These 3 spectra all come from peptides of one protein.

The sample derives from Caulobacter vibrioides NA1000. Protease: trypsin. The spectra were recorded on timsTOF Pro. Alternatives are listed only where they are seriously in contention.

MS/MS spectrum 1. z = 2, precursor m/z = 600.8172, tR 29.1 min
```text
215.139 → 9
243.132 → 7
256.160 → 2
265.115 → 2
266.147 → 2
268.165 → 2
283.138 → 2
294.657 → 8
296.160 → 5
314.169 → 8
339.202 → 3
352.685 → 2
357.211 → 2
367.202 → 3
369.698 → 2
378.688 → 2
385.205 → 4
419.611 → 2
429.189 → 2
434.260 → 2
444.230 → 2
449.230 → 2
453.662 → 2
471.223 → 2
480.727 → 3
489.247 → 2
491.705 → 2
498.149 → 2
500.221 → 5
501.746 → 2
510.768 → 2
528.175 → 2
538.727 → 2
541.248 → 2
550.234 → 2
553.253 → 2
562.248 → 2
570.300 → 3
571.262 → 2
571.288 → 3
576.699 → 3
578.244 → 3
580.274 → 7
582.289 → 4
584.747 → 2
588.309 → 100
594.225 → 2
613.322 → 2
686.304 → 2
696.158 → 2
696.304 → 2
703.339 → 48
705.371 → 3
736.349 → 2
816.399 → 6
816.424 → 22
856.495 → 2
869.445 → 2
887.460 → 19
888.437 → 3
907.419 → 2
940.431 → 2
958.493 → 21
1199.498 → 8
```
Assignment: ELAALDPTNTR
Confidence in the match: almost certain
Ions assigned: a(2) (215.14), b(2) (243.13), y(5)(2+) (294.66), b(3)-H2O (296.16), b(3) (314.17), a(4) (357.21), b(4)-H2O (367.20), b(4) (385.21), y(8)(2+) (444.23), y(5)-H2O (570.30), y(5)-NH3 (571.29), y(5) (588.31), b(6) (613.32), y(6)-NH3 (686.30), y(6) (703.34), y(7) (816.42), y(8)-H2O (869.45), y(8) (887.46), y(9) (958.49)

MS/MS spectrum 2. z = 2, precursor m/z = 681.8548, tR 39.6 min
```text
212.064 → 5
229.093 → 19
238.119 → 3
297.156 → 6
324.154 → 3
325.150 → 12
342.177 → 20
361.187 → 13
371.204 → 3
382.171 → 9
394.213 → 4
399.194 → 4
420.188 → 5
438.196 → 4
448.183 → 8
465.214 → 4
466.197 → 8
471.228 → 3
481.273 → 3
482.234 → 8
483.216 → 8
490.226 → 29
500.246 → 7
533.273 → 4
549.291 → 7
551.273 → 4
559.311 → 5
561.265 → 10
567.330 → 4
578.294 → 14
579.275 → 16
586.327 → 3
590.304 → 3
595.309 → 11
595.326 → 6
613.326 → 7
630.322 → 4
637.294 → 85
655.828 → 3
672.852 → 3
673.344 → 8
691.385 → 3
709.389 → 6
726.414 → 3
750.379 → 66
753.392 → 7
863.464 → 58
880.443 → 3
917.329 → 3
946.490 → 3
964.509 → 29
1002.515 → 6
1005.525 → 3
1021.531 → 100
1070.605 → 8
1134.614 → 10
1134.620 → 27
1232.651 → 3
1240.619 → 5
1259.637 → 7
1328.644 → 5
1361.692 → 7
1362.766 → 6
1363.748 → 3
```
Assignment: NNLGTLLFEEGR
Confidence in the match: almost certain
Ions assigned: b(2)-NH3 (212.06), b(2) (229.09), b(3)-NH3 (325.15), b(3) (342.18), y(3) (361.19), b(4)-NH3 (382.17), b(5)-H2O (482.23), b(5)-NH3 (483.22), y(4) (490.23), b(5) (500.25), b(6) (613.33), y(5) (637.29), prec-H2O(2+) (672.85), prec-NH3(2+) (673.34), b(7)-NH3 (709.39), b(7) (726.41), y(6) (750.38), y(7) (863.46), y(8)-H2O (946.49), y(8) (964.51), y(9) (1021.53), y(10) (1134.61)

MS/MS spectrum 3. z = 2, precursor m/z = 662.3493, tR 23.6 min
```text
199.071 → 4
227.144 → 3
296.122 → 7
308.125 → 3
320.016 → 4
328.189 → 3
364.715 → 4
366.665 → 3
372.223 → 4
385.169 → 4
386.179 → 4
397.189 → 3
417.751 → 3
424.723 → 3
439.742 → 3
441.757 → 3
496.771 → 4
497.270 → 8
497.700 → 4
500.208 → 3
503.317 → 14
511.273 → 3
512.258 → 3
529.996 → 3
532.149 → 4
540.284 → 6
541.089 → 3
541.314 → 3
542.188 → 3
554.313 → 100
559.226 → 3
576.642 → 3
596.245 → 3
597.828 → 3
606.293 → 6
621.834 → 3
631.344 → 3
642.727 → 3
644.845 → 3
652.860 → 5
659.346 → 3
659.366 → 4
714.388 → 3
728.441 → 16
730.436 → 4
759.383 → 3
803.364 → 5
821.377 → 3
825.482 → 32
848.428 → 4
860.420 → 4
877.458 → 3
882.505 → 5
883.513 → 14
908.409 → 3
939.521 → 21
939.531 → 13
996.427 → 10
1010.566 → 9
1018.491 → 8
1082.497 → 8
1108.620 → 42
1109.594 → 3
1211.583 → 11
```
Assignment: ESPAGGPPQSGVLK
Confidence in the match: almost certain
Ions assigned: b(2)-H2O (199.07), b(3)-H2O (296.12), y(7)(2+) (364.72), b(4) (385.17), y(9)(2+) (441.76), y(11)-H2O(2+) (496.77), y(11)-NH3(2+) (497.27), y(5) (503.32), y(12)(2+) (554.31), y(13)(2+) (597.83), y(7) (728.44), b(9)-H2O (803.36), b(9) (821.38), y(8) (825.48), y(9) (882.51), b(10) (908.41), y(10) (939.52), y(11) (1010.57)

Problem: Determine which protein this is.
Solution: Tetratricopeptide repeat family protein (CCNA_01479, A0A0H3C7F9).

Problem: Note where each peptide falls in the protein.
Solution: NNLGTLLFEEGR (371-382), ELAALDPTNTR (495-505), ESPAGGPPQSGVLK (674-687).

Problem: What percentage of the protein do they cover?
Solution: 37 of its 687 residues (5%).